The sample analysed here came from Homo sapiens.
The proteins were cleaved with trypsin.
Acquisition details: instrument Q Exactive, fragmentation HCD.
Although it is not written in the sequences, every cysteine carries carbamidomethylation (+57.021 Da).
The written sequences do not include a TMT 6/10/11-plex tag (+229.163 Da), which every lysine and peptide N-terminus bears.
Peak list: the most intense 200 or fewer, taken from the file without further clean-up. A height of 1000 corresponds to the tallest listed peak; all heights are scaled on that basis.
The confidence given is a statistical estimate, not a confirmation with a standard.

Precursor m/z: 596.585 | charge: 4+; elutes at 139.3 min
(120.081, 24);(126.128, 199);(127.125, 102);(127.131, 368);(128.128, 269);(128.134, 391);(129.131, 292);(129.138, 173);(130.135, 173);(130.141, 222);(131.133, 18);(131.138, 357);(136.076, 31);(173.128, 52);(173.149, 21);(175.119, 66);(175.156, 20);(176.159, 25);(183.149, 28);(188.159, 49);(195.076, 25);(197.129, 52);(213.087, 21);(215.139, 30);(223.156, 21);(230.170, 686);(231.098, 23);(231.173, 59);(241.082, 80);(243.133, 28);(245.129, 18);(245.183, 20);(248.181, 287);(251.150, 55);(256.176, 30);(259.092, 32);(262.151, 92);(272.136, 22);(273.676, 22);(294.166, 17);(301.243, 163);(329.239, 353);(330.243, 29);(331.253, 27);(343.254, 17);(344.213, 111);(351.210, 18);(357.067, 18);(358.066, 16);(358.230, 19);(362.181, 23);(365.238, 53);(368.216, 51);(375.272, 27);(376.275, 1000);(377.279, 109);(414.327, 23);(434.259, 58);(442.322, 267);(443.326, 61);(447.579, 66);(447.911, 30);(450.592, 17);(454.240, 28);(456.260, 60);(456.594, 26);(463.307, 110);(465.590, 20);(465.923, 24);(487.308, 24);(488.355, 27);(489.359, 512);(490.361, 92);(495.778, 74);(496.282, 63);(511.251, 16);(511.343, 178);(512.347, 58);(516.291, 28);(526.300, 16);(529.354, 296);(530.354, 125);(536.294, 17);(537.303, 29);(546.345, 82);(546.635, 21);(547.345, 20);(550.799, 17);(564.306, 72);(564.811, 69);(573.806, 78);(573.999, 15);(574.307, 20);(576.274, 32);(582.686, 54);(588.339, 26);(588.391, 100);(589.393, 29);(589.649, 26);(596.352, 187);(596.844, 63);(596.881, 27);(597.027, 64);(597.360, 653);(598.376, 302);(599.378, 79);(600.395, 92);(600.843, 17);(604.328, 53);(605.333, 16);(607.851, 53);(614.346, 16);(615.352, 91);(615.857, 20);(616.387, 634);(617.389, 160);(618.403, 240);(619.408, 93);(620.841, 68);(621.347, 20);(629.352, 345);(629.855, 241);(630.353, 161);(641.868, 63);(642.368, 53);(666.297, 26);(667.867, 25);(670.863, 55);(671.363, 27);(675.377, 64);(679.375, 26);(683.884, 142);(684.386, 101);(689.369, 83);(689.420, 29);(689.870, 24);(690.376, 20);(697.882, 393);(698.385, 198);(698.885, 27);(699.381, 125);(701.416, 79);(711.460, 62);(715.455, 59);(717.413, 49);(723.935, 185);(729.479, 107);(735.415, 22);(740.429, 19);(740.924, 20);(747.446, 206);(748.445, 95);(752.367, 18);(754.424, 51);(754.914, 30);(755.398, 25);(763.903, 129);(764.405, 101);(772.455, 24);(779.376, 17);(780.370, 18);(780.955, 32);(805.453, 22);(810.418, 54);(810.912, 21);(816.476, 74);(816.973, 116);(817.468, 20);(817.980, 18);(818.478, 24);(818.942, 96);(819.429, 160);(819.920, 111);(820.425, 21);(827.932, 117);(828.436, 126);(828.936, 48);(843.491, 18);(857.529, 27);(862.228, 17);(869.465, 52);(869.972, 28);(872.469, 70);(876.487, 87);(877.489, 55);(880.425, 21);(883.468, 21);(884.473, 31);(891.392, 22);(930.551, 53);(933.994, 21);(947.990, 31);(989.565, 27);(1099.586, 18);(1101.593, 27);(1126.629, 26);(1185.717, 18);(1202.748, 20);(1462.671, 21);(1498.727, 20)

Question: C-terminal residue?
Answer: Lysine, written K.

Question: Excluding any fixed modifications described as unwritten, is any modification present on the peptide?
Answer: None.

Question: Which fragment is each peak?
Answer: 376.275 -> y1 | 230.170 -> whole tag | 616.387 -> b4 | 489.359 -> y2 | 697.882 -> b10(2+) | 128.134 -> reporter ion | 127.131 -> reporter ion | 131.138 -> reporter ion | 329.239 -> b1 | 629.352 -> b9(2+) | 598.376 -> b4-H2O | 529.354 -> b3 | 129.131 -> reporter ion | 128.128 -> reporter ion | 442.322 -> b2 | 629.855 -> b9(2+)+i | 618.403 -> y3 | 130.141 -> reporter ion | 747.446 -> y4 | 126.128 -> reporter ion | 698.385 -> b10(2+)+i | 511.343 -> b3-H2O | 129.138 -> reporter ion | 130.135 -> reporter ion | 301.243 -> a1 | 630.353 -> b9(2+)+2i | 617.389 -> b4+i | 763.903 -> y10(2+) | 828.436 -> y11(2+)+i | 530.354 -> b3+i | 827.932 -> y11(2+) | 377.279 -> y1+i | 127.125 -> reporter ion | 764.405 -> y10(2+)+i | 588.391 -> a4 | 818.942 -> b12(2+) | 748.445 -> y4+i | 619.408 -> y3+i | 600.395 -> y3-H2O | 490.361 -> y2+i | 876.487 -> y5 | 689.369 -> b10-NH3(2+) | 241.082 -> int EE-H2O | 599.378 -> b4-H2O+i | 620.841 -> b9-NH3(2+) | 641.868 -> y8(2+) | 711.460 -> b5-H2O | 443.326 -> b2+i | 231.173 -> whole tag+i | 512.347 -> b3-H2O+i | 251.150 -> int HL | 877.489 -> y5+i | 642.368 -> y8(2+)+i | 754.424 -> b11(2+) | 828.936 -> y11(2+)+2i | 259.092 -> int EE | 884.473 -> y12(2+) | 947.990 -> b14(2+) | 215.139 -> int LE-CO | 330.243 -> b1+i | 589.393 -> a4+i | 243.133 -> int LE | 698.885 -> b10(2+)+2i | 857.529 -> b6 | 989.565 -> y6 | 1101.593 -> b8 | 1126.629 -> y7 | 689.870 -> b10-NH3(2+)+i | 465.923 -> b10(3+)+i | 414.327 -> a2 | 231.098 -> int EE-CO | 272.136 -> int DR | 883.468 -> b13(2+) | 223.156 -> int HL-CO | 465.590 -> b10(3+) | 690.376 -> b10-NH3(2+)+2i | 621.347 -> b9-NH3(2+)+i | 245.183 -> y2(2+) | 131.133 -> reporter ion | 294.166 -> int RH | 536.294 -> int RHLE

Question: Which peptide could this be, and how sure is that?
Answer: VISSLQEDRHLEEELK 0.99
Likely co-fragmented peptide: NPFLAAVTTNRK [z=3] - 701.416 -> b4 | 772.455 -> b5 | 843.491 -> b6 | 1202.748 -> y9